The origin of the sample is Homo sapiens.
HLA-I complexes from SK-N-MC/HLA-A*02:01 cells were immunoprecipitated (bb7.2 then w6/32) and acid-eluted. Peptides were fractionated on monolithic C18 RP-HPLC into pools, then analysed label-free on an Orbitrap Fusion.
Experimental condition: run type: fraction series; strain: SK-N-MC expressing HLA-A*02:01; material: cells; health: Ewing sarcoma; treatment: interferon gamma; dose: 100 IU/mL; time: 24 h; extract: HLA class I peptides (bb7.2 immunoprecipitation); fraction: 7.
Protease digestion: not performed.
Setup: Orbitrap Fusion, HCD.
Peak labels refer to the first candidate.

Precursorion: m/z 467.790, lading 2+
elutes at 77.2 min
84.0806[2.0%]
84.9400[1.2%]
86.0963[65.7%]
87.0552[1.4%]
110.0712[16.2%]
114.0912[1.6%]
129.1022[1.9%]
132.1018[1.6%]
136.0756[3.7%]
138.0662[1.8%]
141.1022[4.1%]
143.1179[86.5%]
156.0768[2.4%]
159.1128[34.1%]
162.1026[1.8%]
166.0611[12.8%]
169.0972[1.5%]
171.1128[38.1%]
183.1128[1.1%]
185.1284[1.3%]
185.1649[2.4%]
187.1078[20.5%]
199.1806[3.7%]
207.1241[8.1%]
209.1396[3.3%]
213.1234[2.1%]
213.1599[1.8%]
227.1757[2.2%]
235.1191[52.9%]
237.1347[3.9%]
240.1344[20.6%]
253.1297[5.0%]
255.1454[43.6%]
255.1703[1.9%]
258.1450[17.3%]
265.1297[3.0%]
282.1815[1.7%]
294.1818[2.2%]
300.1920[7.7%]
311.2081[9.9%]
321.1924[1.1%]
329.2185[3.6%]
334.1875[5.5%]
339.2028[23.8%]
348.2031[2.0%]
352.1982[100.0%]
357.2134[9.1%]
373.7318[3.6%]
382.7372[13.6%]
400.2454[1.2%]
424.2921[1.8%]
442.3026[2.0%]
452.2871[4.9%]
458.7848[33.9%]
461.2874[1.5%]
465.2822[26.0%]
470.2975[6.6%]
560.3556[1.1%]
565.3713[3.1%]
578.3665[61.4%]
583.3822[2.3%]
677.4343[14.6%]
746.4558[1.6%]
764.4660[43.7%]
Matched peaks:
255.1454,y(2) +HV
352.1982,y(3) +P
465.2822,y(4) +I
578.3665,y(5) +I
677.4343,y(6) +V
764.4660,y(7) +S
382.7372,y(7)++
171.1128,b(2) +GL
258.1450,b(3) +S
357.2134,b(4) +V
470.2975,b(5) +I
583.3822,b(6) +I
237.1347,y(2)-H2O
334.1875,y(3)-H2O
746.4558,y(7)-H2O
373.7318,y(7)-H2O++
240.1344,b(3)-H2O
339.2028,b(4)-H2O
452.2871,b(5)-H2O
565.3713,b(6)-H2O
400.2454,b(8)-H2O++
143.1179,a(2)
329.2185,a(4)
442.3026,a(5)
458.7848,precursor-H2O++
159.1128,int(SV-CO)
169.0972,int(SV-H2O)
185.1649,int(VI-CO)
187.1078,int(SV)
199.1806,int(II-CO)
207.1241,int(PH-CO)
213.1599,int(VI)
227.1757,int(II)
235.1191,int(PH)
282.1815,int(LSV-H2O)
300.1920,int(LSV)
348.2031,int(IPH)
461.2874,int(IIPH)
86.0963,L/I immonium
110.0712,H immonium
Possible identities:
1) GLSVIIPHV 99%
PTMs: none
Theoretical neutral mass: 933.5648 Da
Backbone bonds with an ion: 6 of 8
Species: Homo sapiens
Stretches of unproven order: G1-L2, H8-V9